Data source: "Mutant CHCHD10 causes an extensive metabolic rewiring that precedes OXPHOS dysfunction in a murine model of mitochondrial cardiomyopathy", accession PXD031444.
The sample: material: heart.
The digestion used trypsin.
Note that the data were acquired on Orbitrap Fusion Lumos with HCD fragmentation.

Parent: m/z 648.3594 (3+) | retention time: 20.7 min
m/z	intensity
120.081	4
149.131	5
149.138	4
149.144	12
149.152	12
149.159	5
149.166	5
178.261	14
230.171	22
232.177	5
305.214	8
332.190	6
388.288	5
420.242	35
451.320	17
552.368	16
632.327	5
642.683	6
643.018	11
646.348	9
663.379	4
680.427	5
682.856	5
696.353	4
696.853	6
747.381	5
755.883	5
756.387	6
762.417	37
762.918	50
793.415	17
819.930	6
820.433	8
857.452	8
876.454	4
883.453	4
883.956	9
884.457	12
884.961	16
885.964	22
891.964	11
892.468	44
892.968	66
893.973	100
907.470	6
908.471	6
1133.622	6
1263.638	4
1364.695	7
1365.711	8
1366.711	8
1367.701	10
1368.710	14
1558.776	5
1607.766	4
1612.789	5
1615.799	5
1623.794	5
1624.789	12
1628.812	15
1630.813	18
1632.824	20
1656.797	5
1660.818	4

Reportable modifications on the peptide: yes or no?
Yes (a TMTpro tag on the N-terminus and a TMTpro tag on K11).

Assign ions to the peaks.
| m/z | ion |
|---|---|
| 451.320 | y1 |
| 552.368 | y2 |
| 680.427 | y3 |
| 1133.622 | y7 |
| 762.417 | y10^2 |
| 420.242 | b1 |
| 663.379 | b3 |
| 332.190 | b3^2 |
| 1263.638 | b8 |
| 632.327 | b8^2 |
| 696.353 | b9^2 |
| 646.348 | b3-17 |
| 793.415 | b4-17 |
| 642.683 | p-17^3 |
| 120.081 | Imm-F |
| 305.214 | intact tag |
| 643.018 | p-17^3 13C |
| 696.853 | b9^2 13C |
| 762.918 | y10^2 13C |

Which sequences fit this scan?
[TMTpro]-DSRFPNQNQTK[TMTpro] [firm, 99%]

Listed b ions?
b1, b3, b8 and b9.